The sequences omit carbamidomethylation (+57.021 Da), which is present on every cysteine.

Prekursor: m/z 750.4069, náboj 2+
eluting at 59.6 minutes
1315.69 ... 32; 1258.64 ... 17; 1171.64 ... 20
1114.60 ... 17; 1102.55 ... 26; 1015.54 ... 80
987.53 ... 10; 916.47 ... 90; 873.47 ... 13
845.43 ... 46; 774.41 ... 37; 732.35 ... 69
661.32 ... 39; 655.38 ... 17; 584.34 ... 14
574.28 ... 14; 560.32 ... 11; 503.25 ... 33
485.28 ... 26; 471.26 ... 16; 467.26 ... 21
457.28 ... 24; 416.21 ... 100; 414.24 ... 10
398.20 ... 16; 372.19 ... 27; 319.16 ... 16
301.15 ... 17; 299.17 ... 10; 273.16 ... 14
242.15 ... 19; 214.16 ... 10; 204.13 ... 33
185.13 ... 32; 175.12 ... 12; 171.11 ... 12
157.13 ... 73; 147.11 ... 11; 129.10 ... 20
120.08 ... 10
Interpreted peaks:
- 147.11: y1 +K
- 204.13: y2 +G
- 319.16: y3 +D
- 416.21: y4 +P
- 503.25: y5 +S
- 574.28: y6 +A
- 661.32: y7 +S
- 732.35: y8 +A
- 845.43: y9 +I
- 916.47: y10 +A
- 1015.54: y11 +V
- 1114.60: y12 +V
- 1171.64: y13 +G
- 1315.69: y15 +GS
- 185.13: b2 +AI
- 242.15: b3 +G
- 485.28: b6 +SGV
- 584.34: b7 +V
- 655.38: b8 +A
- 129.10: y1-H2O
- 301.15: y3-H2O
- 398.20: y4-H2O
- 467.26: b6-H2O
- 157.13: a2
- 214.16: a3
- 457.28: a6
- 171.11: IG internal
Likeliest peptide: AIGSGVVAIASASPDGK (99%)
Modifications: none; Molecular formula: C64H110N18O23; Monoisotopic mass: 1498.7991 Da; Matched intensity: 81%; Cleavages seen: 15 of 16; From protein: Alanine--tRNA ligase (alaS, A0A3G8M7W0); Position in protein: 806-822; Order not fixed by the main ion series: A1-I2
Likely interfering peptide: AGIGVDNVDVAAATAR, 2+, precursor 750.39. Ions: y1 175.12, b4 299.17, y6 560.32, y8 774.41, y9 873.47, y11 1102.55, y13 1258.64

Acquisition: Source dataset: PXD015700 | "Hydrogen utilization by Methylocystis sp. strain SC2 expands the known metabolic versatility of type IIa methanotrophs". This sample is of Methylocystis hydrogenophila origin. Sample details: strain: SC2; material: cells. Proteins were subjected to digestion with trypsin. Note that the instrument was Q Exactive.